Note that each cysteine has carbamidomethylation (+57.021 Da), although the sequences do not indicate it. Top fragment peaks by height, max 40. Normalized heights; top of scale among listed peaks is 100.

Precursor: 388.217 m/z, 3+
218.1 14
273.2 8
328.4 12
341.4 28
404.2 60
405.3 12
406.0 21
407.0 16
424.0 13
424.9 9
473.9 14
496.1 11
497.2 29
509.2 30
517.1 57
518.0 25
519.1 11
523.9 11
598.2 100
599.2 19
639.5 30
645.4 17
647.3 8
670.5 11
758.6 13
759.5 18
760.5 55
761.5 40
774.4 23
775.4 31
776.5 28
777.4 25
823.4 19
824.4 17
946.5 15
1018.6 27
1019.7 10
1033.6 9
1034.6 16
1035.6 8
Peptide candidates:
1. EAWHGKPLPK (90%)
2. LWSLHEHIK (5%)
Another sequence also explains some of the peaks.
Modified residues: none | Elemental formula: C55H83N15O13 | Calculated monoisotopic mass: 1161.6295 Da | Cleavages seen: 6 of 9
Explained peaks (top candidate): 218.1 -> c2, 341.4 -> z3, 404.2 -> c3, 473.9 -> z8++, 509.2 -> z9++, 517.1 -> c9++, 598.2 -> c5, 760.5 -> z7, 823.4 -> c7, 946.5 -> z8, 1033.6 -> c9 or y9

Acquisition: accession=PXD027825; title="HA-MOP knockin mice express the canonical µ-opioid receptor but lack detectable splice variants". Sampled organism(s): Mus musculus. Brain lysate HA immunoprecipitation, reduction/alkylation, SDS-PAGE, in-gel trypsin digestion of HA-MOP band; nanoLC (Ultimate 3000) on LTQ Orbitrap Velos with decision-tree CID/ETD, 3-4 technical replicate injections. Recorded for this sample: material: brain HA immunoprecipitate, HA-MOP gel band; genotype: HA-MOP knock-in (HA-tagged Oprm1); treatment: morphine; dose: 30 mg/kg i.p; time: 30 min; extract: anti-HA immunoprecipitation, in-gel tryptic digest. Proteolysis was carried out with trypsin. Fragmentation by ETD; spectra measured on LTQ Orbitrap Velos. Fragment tolerance: 0.5 m/z.